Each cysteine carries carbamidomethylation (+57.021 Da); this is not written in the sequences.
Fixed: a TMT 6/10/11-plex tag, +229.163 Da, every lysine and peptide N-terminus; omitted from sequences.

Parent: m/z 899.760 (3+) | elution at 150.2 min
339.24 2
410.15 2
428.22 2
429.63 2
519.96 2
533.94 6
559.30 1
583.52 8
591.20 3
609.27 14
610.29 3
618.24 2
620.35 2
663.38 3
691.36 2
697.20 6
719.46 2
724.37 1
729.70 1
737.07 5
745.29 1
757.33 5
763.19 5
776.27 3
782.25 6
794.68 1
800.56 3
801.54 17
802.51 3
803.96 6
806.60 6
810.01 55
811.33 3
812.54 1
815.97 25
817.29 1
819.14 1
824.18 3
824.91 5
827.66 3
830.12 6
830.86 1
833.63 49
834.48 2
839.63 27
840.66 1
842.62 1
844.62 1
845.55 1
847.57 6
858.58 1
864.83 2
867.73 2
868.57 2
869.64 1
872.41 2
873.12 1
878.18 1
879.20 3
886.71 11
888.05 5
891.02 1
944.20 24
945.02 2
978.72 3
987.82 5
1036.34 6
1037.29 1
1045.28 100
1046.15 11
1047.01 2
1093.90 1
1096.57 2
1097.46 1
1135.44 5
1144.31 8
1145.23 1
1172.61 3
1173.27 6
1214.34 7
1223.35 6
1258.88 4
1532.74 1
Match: LRETEAHVCFEGLDSDPTGTAY, 0.99
Mods: only the fixed ones | Monoisotopic mass: 2696.2591 Da | Bond coverage: 13 of 21 | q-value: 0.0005 | Source protein: Sulfite oxidase, mitochondrial (Suox, Q07116) | Position in protein: 310-331 | Protein's organism: Rattus norvegicus | Cleavage: one end was not made by the enzyme
Identified fragments:
b7 2+: 533.94
b8 2+: 583.52
y6-H2O: 591.20
y6: 609.27
y6 M+1: 610.29
b9 2+: 663.38
b10 2+: 737.07
b11 2+: 801.54
b20-H2O 3+: 810.01
y8: 811.33
b20 3+: 815.97
b12 2+: 830.12
b21-H2O 3+: 833.63
b21 3+: 839.63
b13 2+: 886.71
b14 2+: 944.20
b16 2+: 1045.28
y11: 1096.57
y11 M+1: 1097.46
b18 2+: 1144.31
b19 2+: 1172.61
b20 2+: 1223.35
b21 2+: 1258.88

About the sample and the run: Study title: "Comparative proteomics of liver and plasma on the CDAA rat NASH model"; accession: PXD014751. Sampled organism(s): Rattus norvegicus. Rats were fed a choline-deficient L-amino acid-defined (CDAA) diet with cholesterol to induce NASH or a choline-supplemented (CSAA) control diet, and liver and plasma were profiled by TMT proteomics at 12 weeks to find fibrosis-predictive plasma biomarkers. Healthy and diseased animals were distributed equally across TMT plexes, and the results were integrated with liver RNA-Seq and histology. Sample conditions: strain: Han Wistar (RjHan:WI); time: 12 weeks on diet; diet: CDAA and CSAA animals mixed in one TMT plex. The digesting enzyme was trypsin. Spectra were acquired by CID fragmentation; the instrument was Orbitrap Fusion Lumos. Fragment masses are of low resolution, good to about 0.5 m/z.